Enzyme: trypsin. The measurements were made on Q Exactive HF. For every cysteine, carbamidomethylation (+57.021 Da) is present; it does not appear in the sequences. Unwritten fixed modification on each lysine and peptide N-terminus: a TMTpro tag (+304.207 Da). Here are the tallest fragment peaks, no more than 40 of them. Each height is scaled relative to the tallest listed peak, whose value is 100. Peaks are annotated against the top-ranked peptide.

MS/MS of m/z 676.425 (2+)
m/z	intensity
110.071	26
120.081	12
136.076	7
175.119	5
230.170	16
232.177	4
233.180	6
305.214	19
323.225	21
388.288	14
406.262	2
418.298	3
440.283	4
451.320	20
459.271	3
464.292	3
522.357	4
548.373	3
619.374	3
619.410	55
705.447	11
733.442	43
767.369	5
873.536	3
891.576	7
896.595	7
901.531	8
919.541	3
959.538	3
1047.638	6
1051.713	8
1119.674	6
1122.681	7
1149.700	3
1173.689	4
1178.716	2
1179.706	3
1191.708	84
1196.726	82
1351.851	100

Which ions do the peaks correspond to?
305.214 -> intact tag | 418.298 -> b1 | 451.320 -> y1 | 459.271 -> y6-NH3++ | 522.357 -> y2 | 619.410 -> y3 | 705.447 -> a4 | 733.442 -> b4 | 873.536 -> a6 | 901.531 -> b6 | 1351.851 -> prec

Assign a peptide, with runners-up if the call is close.
- LIDSPAK	85%
- none of these	15%

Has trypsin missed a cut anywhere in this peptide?
None.

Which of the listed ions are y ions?
y1, y2 and y3.

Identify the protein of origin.
APC membrane recruitment protein 3 (Amer3, D3ZHS8), residues 21 to 27.